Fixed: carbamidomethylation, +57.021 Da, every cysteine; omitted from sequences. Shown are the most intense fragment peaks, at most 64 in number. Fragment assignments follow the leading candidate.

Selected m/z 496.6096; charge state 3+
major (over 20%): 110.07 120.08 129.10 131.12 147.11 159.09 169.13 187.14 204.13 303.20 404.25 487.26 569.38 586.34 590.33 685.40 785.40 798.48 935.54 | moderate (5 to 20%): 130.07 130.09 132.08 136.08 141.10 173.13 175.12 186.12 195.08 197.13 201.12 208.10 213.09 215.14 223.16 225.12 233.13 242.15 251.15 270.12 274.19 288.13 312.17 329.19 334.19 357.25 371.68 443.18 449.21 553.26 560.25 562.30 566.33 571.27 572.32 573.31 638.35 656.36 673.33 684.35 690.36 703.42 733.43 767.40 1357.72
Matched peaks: [(147.11, "y1+"), (204.13, "y2+"), (303.20, "y3+"), (404.25, "y4+"), (590.33, "y5+"), (703.42, "y6+"), (215.14, "b2+"), (656.36, "b6+"), (785.40, "b7+"), (129.10, "y1-H2O+"), (130.09, "y1-NH3+"), (186.12, "y2-H2O+"), (572.32, "y5-H2O+"), (573.31, "y5-NH3+"), (685.40, "y6-H2O+"), (197.13, "b2-H2O+"), (638.35, "b6-H2O+"), (767.40, "b7-H2O+"), (187.14, "a2+"), (443.18, "int. PDTE"), (159.09, "imm. W")]
Match: TLKPDTEIWTVGK
Conf.: very strong
Formula: C68H110N16O21; Monoisotopic mass: 1486.8031 Da; Precursor error: +2.6 ppm; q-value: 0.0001; Protein: CENP-V/GFA domain-containing protein (BJF96_g9300, A0A2J8DU20); Location: 107-119; Species: Verticillium dahliae; Measured neutral mass: 1486.807 Da

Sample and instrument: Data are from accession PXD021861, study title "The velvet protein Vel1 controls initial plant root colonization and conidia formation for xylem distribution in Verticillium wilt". Sample species: Verticillium dahliae JR2. The study characterises the four velvet proteins of the plant-pathogenic fungus Verticillium dahliae (Vel1, Vel2, Vel3, Vos1) in development, secondary metabolism and tomato infection. For the proteomics part, GFP-tagged velvet proteins were affinity-purified from vegetative mycelium with GFP-Trap beads and compared with free GFP and wild-type controls to find interaction partners. Recorded for this sample: strain: JR2; material: mycelium; medium: potato dextrose medium; time: 72 h growth; extract: GFP-Trap affinity pull-down. Digestion was done with trypsin. These spectra were measured on Q Exactive HF. Where isotope peaks gave a fragment's charge, it was converted to its singly charged m/z.